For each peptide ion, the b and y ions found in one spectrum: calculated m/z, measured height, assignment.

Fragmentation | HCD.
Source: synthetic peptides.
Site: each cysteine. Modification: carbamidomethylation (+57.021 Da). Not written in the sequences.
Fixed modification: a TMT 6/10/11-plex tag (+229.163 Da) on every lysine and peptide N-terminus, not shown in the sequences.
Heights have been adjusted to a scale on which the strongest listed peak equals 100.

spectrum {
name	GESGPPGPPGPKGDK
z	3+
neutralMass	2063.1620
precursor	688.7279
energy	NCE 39
m/z	I [%]	Ion
287.192	13	b1
376.276	69	y1
416.234	31	b2
491.303	5	y2
501.821	26	y5(2+)
503.266	29	b3
530.332	11	y6(2+)
548.324	20	y3
560.288	100	b4
578.858	24	y7(2+)
627.385	57	y8(2+)
655.895	15	y9(2+)
657.341	26	b5
704.422	18	y10(2+)
752.948	28	y11(2+)
754.393	4	b6
758.930	8	b12(2+)
781.459	16	y12(2+)
787.441	1	b13(2+)
811.415	70	b7
824.975	7	y13(2+)
844.954	15	b14(2+)
889.496	1	y14(2+)
905.582	3	y4
908.468	4	b8
1002.635	10	y5
1059.656	11	y6
1062.542	4	b10
1156.709	21	y7
1253.762	8	y8
1310.783	4	y9
1407.836	5	y10
}

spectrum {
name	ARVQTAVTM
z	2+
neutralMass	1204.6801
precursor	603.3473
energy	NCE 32
m/z	I [%]	Ion
150.058	21	y1
251.106	54	y2
342.721	6	b4(2+)
393.245	14	b5(2+)
428.764	79	b6(2+)
457.308	3	b2
478.298	100	b7(2+)
528.822	89	b8(2+)
556.377	4	b3
684.435	4	b4
785.483	7	b5
856.520	43	b6
905.487	2	y8
955.589	51	b7
1056.636	8	b8
}

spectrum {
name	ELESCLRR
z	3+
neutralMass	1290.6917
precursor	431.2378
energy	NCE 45
m/z	I [%]	Ion
166.114	1	y2(2+)
175.119	83	y1
222.656	2	y3(2+)
302.671	1	y4(2+)
331.220	38	y2
346.187	8	y5(2+)
359.213	100	b1
410.708	1	y6(2+)
444.304	17	y3
467.250	3	y7(2+)
472.297	37	b2
601.339	18	b3
688.371	5	b4
691.367	1	y5
820.409	4	y6
}

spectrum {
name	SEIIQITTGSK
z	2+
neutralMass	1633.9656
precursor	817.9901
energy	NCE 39
m/z	I [%]	Ion
317.202	23	b1
376.276	33	y1
418.258	22	y6(2+)
446.245	100	b2
463.308	16	y2
520.329	34	y3
559.329	86	b3
621.377	35	y4
672.413	59	b4
722.425	67	y5
800.472	82	b5
835.509	29	y6
913.556	24	b6
963.567	31	y7
1014.603	11	b7
1076.651	24	y8
1172.672	4	b9
1189.735	8	y9
1318.778	3	y10
}

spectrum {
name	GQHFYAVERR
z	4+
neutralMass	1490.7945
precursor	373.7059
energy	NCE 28
m/z	I [%]	Ion
166.114	12	y2(2+)
175.119	10	y1
276.658	27	b3(2+)
280.169	2	y4(2+)
287.192	7	b1
314.171	1	y7(3+)
315.688	13	y5(2+)
331.220	6	y2
350.192	11	b4(2+)
359.858	19	y8(3+)
397.219	85	y6(2+)
415.250	50	b2
431.724	6	b5(2+)
439.902	2	b9(3+)
460.263	2	y3
467.243	9	b6(2+)
470.754	100	y7(2+)
539.283	6	y8(2+)
552.309	18	b3
559.331	1	y4
630.368	2	y5
}

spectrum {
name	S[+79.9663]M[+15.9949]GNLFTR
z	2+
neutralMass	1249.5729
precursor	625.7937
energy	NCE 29
m/z	I [%]	Ion
175.119	100	y1
276.167	32	y2
397.169	66	b1
423.235	35	y3
536.319	80	y4
650.362	8	y5
707.383	46	y6
715.268	18	b4
828.352	27	b5
854.419	23	y7
975.421	17	b6
}

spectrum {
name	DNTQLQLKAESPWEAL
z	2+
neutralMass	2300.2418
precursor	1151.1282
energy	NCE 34
m/z	I [%]	Ion
132.102	3	y1
203.139	2	y2
345.197	44	b1
459.240	21	b2
518.261	2	y4
560.288	22	b3
615.314	15	y5
688.346	50	b4
700.419	63	b8(2+)
702.346	5	y6
735.938	39	b9(2+)
800.459	100	b10(2+)
801.430	36	b5
843.975	86	b11(2+)
892.501	10	b12(2+)
929.489	48	b6
985.541	26	b13(2+)
1042.573	24	b7
1050.062	62	b14(2+)
1085.581	26	b15(2+)
1259.683	10	y9
1372.767	7	y10
1399.831	9	b8
1470.868	6	b9
1500.826	4	y11
1599.911	9	b10
1613.910	4	y12
1686.943	7	b11
1957.059	2	y15
}

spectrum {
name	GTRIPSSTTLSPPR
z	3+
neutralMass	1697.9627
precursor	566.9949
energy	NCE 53
m/z	I [%]	Ion
175.119	100	y1
272.172	37	y2
272.674	64	b3(2+)
287.192	32	b1
329.216	7	b4(2+)
369.224	59	y3
377.742	3	b5(2+)
388.239	46	b2
421.258	8	b6(2+)
456.257	34	y4
464.774	10	b7(2+)
515.298	24	b8(2+)
544.340	17	b3
565.822	17	b9(2+)
569.341	15	y5
622.364	2	b10(2+)
670.388	12	y6
771.436	7	y7
858.468	3	y8
945.500	12	y9
1042.553	14	y10
1155.637	2	y11
}

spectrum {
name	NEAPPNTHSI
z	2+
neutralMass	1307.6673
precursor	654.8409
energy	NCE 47
m/z	I [%]	Ion
110.071	94	imm H
132.102	1	y1
219.134	2	y2
344.213	19	b1
356.193	4	y3
473.256	78	b2
544.293	100	b3
641.346	10	b4
765.389	2	y7
852.441	9	b6
953.489	1	b7
}

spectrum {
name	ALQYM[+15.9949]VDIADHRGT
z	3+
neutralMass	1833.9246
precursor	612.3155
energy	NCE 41
m/z	I [%]	Ion
235.627	3	y4(2+)
293.141	1	y5(2+)
301.207	16	b1
328.659	3	y6(2+)
333.188	5	y3
385.201	1	y7(2+)
414.291	37	b2
470.247	90	y4
542.350	100	b3
585.274	8	y5
656.311	18	y6
705.413	54	b4
769.395	14	y7
852.449	7	b5
884.422	15	y8
983.490	7	y9
1066.544	5	b7
}

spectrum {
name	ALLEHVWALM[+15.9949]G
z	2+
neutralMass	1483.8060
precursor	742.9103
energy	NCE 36
m/z	I [%]	Ion
223.075	15	y2
301.207	5	b1
336.159	8	y3
397.242	100	b5(2+)
414.291	9	b2
446.776	42	b6(2+)
527.375	11	b3
539.816	17	b7(2+)
575.335	61	b8(2+)
593.275	2	y5
631.877	3	b9(2+)
656.418	57	b4
793.477	31	b5
892.545	11	b6
1078.625	1	b7
1149.662	1	b8
}